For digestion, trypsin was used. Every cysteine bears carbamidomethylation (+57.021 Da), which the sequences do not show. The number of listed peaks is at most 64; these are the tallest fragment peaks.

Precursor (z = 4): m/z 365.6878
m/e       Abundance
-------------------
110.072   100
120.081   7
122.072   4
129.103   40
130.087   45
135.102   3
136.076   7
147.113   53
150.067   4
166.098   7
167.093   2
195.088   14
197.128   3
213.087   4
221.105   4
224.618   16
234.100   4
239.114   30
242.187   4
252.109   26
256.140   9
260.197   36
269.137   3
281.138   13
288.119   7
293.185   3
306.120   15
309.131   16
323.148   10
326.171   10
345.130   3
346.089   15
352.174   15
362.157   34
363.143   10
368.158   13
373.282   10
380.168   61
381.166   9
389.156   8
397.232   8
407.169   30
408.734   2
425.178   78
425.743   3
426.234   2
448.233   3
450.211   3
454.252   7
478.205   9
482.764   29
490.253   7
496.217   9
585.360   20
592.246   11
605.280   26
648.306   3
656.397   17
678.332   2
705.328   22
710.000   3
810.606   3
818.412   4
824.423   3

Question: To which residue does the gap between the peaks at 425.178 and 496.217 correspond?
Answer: The residue mass of alanine (A) is 71.037, which matches the gap of 71.039.

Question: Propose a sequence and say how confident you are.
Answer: HTEGAGGGHAPDIIK - 99%

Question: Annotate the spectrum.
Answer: 110.072 (immonium H); 129.103 (y(1)-H2O); 130.087 (y(1)-NH3); 147.113 (y(1)); 167.093 (internal GH-CO); 195.088 (internal GH); 213.087 (internal PD); 221.105 (b(2)-H2O); 239.114 (b(2)); 242.187 (y(2)-H2O); 252.109 (internal GGH); 260.197 (y(2)); 288.119 (internal TEG); 293.185 (y(5)++); 309.131 (internal GGGH); 323.148 (internal GGHA); 326.171 (internal PDI); 368.158 (b(3)); 373.282 (y(3)); 397.232 (y(7)++); 407.169 (b(4)-H2O); 425.178 (b(4)); 425.743 (y(8)++); 454.252 (y(9)++); 478.205 (b(5)-H2O); 482.764 (y(10)++); 496.217 (b(5)); 585.360 (y(5)); 592.246 (b(7)-H2O); 648.306 (b(14)-H2O++); 656.397 (y(6))

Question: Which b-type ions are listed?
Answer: b2, b3, b4 and b5.